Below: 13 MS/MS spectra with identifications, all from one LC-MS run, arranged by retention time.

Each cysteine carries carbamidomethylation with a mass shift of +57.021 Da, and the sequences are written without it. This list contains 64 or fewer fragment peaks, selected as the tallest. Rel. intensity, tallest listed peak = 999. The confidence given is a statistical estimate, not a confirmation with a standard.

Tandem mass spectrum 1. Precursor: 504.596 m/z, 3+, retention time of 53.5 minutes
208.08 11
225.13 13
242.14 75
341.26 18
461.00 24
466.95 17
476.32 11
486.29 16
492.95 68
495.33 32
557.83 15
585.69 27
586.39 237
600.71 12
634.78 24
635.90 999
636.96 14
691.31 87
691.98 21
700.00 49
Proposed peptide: LQVGYNEDEIR[+10.0083]R[+10.0083]
Conf.: high, 90%
Protein: Global transcriptional regulator Spx (spx, P60378)
Annotated peaks: 586.39 [y9++], 635.90 [y10++], 700.00 [y11++], 242.14 [b2]

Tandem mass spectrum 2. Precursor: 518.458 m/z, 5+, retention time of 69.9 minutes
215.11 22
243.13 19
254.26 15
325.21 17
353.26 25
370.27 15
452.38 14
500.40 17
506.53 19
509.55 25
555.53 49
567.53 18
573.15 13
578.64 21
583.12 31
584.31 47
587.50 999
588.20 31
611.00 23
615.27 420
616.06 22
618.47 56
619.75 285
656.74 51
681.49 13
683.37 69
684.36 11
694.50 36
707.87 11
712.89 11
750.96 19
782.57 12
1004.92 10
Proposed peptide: LEGAHLDYEK[+8.0142]ENSEHFNVEIAK[+8.0142]
Conf.: high, 85%
Protein: DNA-directed RNA polymerase subunit epsilon (rpoY, Q931U1)
Annotated peaks: 618.47 [y15+++], 656.74 [y16+++], 694.50 [y17+++], 583.12 [b10++], 587.50 [b15+++], 353.26 [b4-H2O], 215.11 [a2]

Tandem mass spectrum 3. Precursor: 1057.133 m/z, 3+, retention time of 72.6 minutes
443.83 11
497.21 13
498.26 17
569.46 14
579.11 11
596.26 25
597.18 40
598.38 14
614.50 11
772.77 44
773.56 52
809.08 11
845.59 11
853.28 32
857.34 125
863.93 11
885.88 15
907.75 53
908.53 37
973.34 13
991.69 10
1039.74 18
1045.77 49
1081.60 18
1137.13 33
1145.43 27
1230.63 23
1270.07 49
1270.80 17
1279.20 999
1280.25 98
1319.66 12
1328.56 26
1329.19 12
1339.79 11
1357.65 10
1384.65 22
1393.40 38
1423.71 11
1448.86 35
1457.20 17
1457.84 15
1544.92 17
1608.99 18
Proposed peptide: QEQEVPGLQSEMTPAPDCGETSYQGHQR[+10.0083]
Conf.: high, 90%
Protein: Oxidoreductase, short chain dehydrogenase/reductase family protein (NWMN_2229, A0A0H3KEP6)
Annotated peaks: 772.77 [y13++], 857.34 [y15++], 907.75 [y16++], 1145.43 [y20++], 596.26 [b5-H2O], 597.18 [b5-NH3], 598.38 [b5-NH3 iso1]

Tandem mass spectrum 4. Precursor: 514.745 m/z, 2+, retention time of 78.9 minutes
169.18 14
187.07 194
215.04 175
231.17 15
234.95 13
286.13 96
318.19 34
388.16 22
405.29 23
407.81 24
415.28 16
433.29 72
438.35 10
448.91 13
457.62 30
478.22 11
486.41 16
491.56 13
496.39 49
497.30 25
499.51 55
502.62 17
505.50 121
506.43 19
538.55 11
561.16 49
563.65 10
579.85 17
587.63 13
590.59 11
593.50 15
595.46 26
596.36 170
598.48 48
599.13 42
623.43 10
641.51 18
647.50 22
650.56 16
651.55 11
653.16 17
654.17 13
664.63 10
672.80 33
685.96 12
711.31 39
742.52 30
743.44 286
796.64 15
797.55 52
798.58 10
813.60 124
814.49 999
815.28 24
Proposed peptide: DVAFYDYK[+8.0142]
Conf.: very high, 99%
Protein: D-alanine--D-alanine ligase (ddl, A6QIS7)
Annotated peaks: 318.19 [y2], 743.44 [y5], 814.49 [y6], 407.81 [y6++], 215.04 [b2], 286.13 [b3], 711.31 [b6], 187.07 [a2], 405.29 [a4], 596.36 [y4 or b5], 505.50 [precursor-H2O++]

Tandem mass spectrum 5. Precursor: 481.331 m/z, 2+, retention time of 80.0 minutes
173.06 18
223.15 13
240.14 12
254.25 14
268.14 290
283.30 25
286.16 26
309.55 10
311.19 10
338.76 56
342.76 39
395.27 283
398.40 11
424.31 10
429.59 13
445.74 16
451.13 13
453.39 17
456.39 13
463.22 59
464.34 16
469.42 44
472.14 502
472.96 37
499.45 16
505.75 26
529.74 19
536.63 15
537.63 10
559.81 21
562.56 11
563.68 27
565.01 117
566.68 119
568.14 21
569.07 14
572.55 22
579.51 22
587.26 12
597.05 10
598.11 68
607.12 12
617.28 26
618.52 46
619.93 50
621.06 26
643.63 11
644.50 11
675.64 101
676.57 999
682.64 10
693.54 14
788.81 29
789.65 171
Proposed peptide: ATIPVLIVK[+8.0142]
Conf.: very high, 99%
Protein: Universal stress protein family protein (NWMN_1600, A0A0H3K8R0)
Annotated peaks: 579.51 [y5], 676.57 [y6], 338.76 [y6++], 789.65 [y7], 395.27 [y7++], 286.16 [b3], 268.14 [b3-H2O], 472.14 [precursor-H2O++]

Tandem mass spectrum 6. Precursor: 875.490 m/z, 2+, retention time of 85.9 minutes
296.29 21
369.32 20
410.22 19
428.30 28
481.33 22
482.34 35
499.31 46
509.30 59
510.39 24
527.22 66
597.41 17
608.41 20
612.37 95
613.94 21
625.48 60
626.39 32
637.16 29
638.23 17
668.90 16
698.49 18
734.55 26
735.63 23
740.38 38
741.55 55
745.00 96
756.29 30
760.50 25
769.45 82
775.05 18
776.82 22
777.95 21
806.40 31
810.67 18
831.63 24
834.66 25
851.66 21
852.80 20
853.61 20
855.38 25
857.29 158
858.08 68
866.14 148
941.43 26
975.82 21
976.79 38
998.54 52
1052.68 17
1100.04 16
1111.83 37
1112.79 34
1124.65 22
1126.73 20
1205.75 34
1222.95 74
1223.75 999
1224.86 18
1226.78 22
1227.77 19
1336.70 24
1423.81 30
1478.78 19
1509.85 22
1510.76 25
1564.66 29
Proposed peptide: LVNSLPQGATATDLALR[+10.0083]
Conf.: very high, 99%
Protein: Aconitate hydratase A (acnA, P63433)
Annotated peaks: 369.32 [y3], 482.34 [y4], 597.41 [y5], 698.49 [y6], 769.45 [y7], 998.54 [y10], 1126.73 [y11], 1223.75 [y12], 612.37 [y12++], 1336.70 [y13], 1423.81 [y14], 527.22 [b5], 1205.75 [y12-H2O], 509.30 [b5-H2O], 734.55 [b7-H2O], 499.31 [a5], 866.14 [precursor-H2O++], 1224.86 [y12 iso1]

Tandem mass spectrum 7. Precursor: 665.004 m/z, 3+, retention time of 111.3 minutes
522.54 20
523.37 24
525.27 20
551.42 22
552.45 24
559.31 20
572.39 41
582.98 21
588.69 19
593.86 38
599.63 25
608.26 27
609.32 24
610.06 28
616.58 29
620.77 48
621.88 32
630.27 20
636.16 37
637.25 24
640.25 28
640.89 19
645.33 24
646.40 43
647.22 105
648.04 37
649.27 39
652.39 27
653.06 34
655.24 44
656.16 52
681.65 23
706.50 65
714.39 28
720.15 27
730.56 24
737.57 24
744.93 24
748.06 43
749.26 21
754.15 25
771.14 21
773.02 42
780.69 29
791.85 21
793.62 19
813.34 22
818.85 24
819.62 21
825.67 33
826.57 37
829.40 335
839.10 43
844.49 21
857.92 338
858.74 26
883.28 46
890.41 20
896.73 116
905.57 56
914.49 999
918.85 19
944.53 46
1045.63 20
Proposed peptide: K[+8.0142]PAALNMDVTDDGHAIGLF
Conf.: very high, 99%
Protein: Formate--tetrahydrofolate ligase (fhs, A6QHR5)
Annotated peaks: 714.39 [y7], 829.40 [y8], 944.53 [y9], 1045.63 [y10], 857.92 [b17++], 914.49 [b18++]

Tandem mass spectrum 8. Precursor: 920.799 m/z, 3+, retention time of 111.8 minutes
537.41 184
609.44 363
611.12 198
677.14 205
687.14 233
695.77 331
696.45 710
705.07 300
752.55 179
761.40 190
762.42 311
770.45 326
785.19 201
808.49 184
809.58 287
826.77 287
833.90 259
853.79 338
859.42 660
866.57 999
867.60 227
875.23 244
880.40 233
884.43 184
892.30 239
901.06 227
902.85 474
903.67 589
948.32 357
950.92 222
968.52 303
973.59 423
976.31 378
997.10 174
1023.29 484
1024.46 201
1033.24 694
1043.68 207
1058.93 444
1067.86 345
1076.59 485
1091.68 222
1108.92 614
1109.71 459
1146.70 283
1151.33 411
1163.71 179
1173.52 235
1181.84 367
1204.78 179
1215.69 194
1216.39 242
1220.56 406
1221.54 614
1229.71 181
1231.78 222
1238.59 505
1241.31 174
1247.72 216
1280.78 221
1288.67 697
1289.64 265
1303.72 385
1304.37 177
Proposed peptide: TAFINQHMNYSTMINQGISPILMK[+8.0142]
Conf.: very high, 99%
Protein: Uncharacterized protein (NWMN_2436, A0A0H3KAK9)
Annotated peaks: 609.44 [y5], 696.45 [y6], 809.58 [y7], 866.57 [y8], 677.14 [y12++], 1043.68 [y18++], 1221.54 [y21++], 1220.56 [b10], 705.07 [b12++], 770.45 [b13++], 826.77 [b14++], 948.32 [b16++], 1033.24 [b18++], 1076.59 [b19++], 1181.84 [b21++], 1238.59 [b22++], 1303.72 [b23++], 1091.68 [y10-NH3], 761.40 [b13-H2O++], 867.60 [y8 iso1]

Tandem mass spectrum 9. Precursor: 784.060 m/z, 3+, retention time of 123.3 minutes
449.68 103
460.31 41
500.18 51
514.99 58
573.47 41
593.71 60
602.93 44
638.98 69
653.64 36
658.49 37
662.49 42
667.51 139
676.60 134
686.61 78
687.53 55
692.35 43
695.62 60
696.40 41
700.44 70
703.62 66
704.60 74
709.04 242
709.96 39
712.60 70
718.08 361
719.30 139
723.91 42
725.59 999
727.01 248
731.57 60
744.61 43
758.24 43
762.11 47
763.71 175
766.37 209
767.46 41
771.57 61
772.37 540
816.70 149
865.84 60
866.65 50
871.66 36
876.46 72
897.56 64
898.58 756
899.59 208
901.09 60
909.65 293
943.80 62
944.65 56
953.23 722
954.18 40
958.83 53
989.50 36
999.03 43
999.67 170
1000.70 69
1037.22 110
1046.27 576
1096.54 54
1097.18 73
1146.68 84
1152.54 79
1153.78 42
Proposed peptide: TGTWSSVSHFNFTPDLITFGK[+8.0142]
Conf.: very high, 99%
Protein: (S)-3-amino-2-methylpropionate transaminase (NWMN_2501, A0A0H3KF96)
Annotated peaks: 460.31 [y4], 573.47 [y5], 686.61 [y6], 898.58 [y8], 449.68 [y8++], 999.67 [y9], 1146.68 [y10], 704.60 [y12++], 816.70 [y14++], 909.65 [y16++], 953.23 [y17++], 1046.27 [y18++], 602.93 [b11++], 676.60 [b12++], 727.01 [b13++], 1037.22 [y18-H2O++], 667.51 [b12-H2O++], 718.08 [b13-H2O++], 766.37 [b14-H2O++], 899.59 [y8 iso1], 1000.70 [y9 iso1]

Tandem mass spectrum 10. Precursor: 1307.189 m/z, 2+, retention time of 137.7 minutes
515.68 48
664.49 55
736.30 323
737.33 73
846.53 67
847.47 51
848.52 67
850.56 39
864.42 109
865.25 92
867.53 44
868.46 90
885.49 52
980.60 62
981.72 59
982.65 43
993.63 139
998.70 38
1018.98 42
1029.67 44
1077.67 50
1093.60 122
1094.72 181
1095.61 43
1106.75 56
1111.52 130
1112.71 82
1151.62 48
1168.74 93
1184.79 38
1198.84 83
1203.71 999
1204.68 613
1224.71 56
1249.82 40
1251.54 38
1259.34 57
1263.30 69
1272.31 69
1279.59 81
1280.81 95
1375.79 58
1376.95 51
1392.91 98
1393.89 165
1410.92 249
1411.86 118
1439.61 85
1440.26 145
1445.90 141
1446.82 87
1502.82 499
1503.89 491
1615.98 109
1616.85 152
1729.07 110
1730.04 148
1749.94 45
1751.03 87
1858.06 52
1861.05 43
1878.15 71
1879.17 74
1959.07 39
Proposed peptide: LADELNTQLLGELPLEQPSWNPK[+8.0142]
Conf.: high, 90%
Protein: Iron-sulfur cluster carrier protein (NWMN_2067, A0A0H3K9T9)
Annotated peaks: 736.30 [y6], 864.42 [y7], 993.63 [y8], 1106.75 [y9], 1203.71 [y10], 1445.90 [y12], 1502.82 [y13], 1615.98 [y14], 1729.07 [y15], 885.49 [b8], 998.70 [b9], 1111.52 [b10], 1168.74 [b11], 1410.92 [b13], 1749.94 [b16], 1878.15 [b17], 846.53 [y7-H2O], 867.53 [b8-H2O], 868.46 [b8-NH3], 980.60 [b9-H2O], 1094.72 [b10-NH3], 1151.62 [b11-NH3], 1280.81 [b12-NH3], 1392.91 [b13-H2O], 1393.89 [b13-NH3], 1861.05 [b17-NH3], 737.33 [y6 iso1], 1095.61 [b10-NH3 iso1], 1112.71 [b10 iso1], 1204.68 [y10 iso1], 1411.86 [b13 iso1], 1446.82 [y12 iso1], 1503.89 [y13 iso1], 1879.17 [b17 iso1]

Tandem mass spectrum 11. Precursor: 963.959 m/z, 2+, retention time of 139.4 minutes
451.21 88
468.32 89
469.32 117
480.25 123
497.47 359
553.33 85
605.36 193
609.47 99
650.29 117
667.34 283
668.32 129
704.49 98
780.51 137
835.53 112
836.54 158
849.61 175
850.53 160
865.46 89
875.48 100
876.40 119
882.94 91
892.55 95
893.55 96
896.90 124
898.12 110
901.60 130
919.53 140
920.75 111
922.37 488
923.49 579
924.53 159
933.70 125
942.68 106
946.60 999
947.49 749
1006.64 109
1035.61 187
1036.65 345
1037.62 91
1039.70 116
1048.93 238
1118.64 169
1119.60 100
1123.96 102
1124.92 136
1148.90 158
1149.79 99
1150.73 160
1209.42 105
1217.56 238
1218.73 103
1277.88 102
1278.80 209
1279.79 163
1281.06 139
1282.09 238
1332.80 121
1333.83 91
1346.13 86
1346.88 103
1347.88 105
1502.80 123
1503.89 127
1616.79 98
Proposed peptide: INDCFELLSMVTYADK[+8.0142]
Conf.: high, 90%
Protein: Transcriptional regulator SarA (sarA, A6QES8)
Annotated peaks: 605.36 [y5], 704.49 [y6], 835.53 [y7], 922.37 [y8], 1035.61 [y9], 1148.90 [y10], 1277.88 [y11], 650.29 [b5], 892.55 [b7], 875.48 [b7-NH3], 1149.79 [y10 iso1]

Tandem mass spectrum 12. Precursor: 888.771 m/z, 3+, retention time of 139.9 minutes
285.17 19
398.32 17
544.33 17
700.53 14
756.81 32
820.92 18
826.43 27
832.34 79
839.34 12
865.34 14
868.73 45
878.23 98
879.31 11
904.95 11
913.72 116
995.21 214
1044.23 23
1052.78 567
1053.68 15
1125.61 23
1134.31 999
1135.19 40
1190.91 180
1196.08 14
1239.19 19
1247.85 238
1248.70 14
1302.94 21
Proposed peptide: AVNLYDYANQLEQALR[+10.0083]ESEEYK[+8.0142]
Conf.: high, 90%
Protein: UPF0342 protein NWMN_1737 (NWMN_1737, A6QI27)
Annotated peaks: 756.81 [y12++], 878.23 [y14++], 913.72 [y15++], 995.21 [y16++], 1052.78 [y17++], 1134.31 [y18++], 1190.91 [y19++], 1247.85 [y20++], 832.34 [y20+++], 285.17 [b3]

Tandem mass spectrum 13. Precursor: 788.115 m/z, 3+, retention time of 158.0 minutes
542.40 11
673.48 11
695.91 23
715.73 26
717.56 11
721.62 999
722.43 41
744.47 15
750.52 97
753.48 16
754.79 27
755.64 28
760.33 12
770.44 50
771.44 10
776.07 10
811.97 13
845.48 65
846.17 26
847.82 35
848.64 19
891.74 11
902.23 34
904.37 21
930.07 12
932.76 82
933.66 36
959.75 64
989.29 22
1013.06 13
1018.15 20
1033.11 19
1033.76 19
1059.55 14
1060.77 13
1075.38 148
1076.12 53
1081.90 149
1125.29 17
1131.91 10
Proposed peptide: ISPFDILSVVSALEIILTEHR[+10.0083]
Conf.: high, 90%
Protein: Aminotransferase, class V (NWMN_1616, A0A0H3K8Z8)
Annotated peaks: 695.91 [y12++], 902.23 [y16++], 959.75 [y17++], 1081.90 [y19++], 721.62 [y19+++], 750.52 [y20+++]

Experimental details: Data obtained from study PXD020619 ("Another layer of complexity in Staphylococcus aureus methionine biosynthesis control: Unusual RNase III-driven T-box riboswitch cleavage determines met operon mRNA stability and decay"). organism=Staphylococcus aureus subsp. aureus str. Newman. The protease used was trypsin. Fragmentation technique: CID. MS2 resolution: low (0.5 m/z tolerance).